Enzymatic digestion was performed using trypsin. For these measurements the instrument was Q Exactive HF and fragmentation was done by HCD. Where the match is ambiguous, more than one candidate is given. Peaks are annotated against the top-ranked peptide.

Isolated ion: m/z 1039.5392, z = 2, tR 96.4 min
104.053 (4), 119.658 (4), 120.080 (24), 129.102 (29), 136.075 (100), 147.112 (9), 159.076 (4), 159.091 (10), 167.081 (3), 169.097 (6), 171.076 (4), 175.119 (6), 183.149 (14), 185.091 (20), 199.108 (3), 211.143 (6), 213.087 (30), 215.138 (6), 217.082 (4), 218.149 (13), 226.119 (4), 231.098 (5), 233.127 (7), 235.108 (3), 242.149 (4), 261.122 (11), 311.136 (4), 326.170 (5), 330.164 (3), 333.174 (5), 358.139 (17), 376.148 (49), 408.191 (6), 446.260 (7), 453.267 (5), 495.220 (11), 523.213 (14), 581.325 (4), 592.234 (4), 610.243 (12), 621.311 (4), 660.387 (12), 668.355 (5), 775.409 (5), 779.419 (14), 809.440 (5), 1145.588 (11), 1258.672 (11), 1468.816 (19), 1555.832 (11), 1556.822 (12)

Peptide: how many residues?
Its length is 18 residues.

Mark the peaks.
120.08: imm(F), 129.10: y1-H2O, 136.08: imm(Y), 147.11: y1, 183.15: int PI-CO, 185.09: a2, 211.14: int PI, 213.09: b2, 215.14: int TI, 217.08: int DT, 218.15: y2, 233.13: int PY-CO, 235.11: int FS, 242.15: int QL, 261.12: int PY, 311.14: int YF, 330.16: int LDT, 333.17: y3, 358.14: b3-H2O, 376.15: b3, 408.19: int PYF, 446.26: y4, 453.27: int PILE, 495.22: a4, 523.21: b4, 581.33: int PILEQ, 592.23: b5-H2O, 610.24: b5, 660.39: y6, 775.41: y7, 1145.59: y10, 1258.67: y11, 1468.82: y13, 1555.83: y14

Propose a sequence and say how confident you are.
DPYFSPILEQLDTILDAK
Estimated confidence: 99%
Next best: none found

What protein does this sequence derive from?
Adenylosuccinate lyase (Adsl, Q95SP9), residues 425 to 442.